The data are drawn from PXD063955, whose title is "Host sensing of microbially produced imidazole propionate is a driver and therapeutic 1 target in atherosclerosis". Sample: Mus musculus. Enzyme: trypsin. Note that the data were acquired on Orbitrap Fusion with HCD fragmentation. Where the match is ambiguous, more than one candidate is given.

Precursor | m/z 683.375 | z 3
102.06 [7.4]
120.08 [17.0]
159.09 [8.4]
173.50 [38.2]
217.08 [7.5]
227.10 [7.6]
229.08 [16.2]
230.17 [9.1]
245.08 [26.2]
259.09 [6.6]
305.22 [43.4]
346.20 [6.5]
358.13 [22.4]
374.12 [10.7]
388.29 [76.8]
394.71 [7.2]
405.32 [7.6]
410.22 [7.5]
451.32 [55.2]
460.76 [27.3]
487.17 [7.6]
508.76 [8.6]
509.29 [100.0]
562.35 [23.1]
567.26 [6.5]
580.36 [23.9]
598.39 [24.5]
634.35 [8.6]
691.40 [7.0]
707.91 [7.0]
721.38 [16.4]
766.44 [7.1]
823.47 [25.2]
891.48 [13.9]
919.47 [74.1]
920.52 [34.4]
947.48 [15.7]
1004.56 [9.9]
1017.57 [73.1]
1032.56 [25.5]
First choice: [+304.2071]-NTNSPEFEQVFK[+304.2071]
Confidence in the match: 0.90
PTMs: a TMTpro tag on the N-terminus and a TMTpro tag on K12
Formula: C80[13C]14H144N18[15N]4O28
Calculated mass: 2047.0872 Da
Intensity explained: 20%
Cleavages seen: 5 of 11
From protein: Coiled-coil and C2 domain-containing protein 1B (Cc2d1b, Q8BRN9)
Position in protein: 738-749
Measured neutral mass: 2047.103 Da
Labelled peaks: 451.32 is y1 | 598.39 is y2 | 634.35 is b3 | 721.38 is b4 | 947.48 is b6 | 102.06 is imm. E | 120.08 is imm. F | 305.22 is cleaved tag